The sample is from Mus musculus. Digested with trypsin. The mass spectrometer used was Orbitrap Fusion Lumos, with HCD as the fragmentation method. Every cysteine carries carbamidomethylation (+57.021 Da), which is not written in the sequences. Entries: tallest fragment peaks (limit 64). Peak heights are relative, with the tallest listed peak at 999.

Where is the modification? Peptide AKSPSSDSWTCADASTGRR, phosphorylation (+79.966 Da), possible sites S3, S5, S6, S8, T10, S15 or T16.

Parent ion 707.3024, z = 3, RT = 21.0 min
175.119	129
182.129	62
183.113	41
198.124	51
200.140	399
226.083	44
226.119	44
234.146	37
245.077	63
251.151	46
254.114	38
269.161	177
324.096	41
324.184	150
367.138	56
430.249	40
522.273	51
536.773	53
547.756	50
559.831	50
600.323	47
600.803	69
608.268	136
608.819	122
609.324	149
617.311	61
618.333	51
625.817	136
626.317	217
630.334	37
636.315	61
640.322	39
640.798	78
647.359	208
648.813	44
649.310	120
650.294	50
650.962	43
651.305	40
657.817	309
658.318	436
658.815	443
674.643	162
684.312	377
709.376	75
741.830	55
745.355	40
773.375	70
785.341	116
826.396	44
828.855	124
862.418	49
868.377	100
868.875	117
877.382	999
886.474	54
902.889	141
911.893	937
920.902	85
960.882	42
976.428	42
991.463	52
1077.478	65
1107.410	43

The site is S3, and the peptide is written AKS(ph)PSSDSWTCADASTGRR. Evidence: b3 at 367.138, y15 2+ at 828.855 and y16 2+ at 877.382. Fits S3. Does not fit S5. y14 2+ at 785.341, y15 2+ at 828.855 and y16 2+ at 877.382 will fit S3 but will not fit S6. A modification at S3 accounts for y12 2+ at 684.312, y15 2+ at 828.855 and y16 2+ at 877.382, whereas one at S8 does not.

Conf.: confident
Ion assignments:
175.119,y1
182.129,b2-H2O
183.113,b2-NH3
200.140,b2
269.161,b3-H3PO4
324.184,y6 2+
367.138,b3
547.756,y10 2+
630.334,y6-NH3
640.798,y11 2+
647.359,y6
674.643,precursor-H3PO4 3+
684.312,y12 2+
741.830,y13 2+
745.355,y7-NH3
785.341,y14 2+
828.855,y15 2+
868.377,y16-H2O 2+
868.875,y16-NH3 2+
877.382,y16 2+
911.893,y17-H3PO4 2+
960.882,y17 2+
976.428,y9-NH3
1077.478,y10-NH3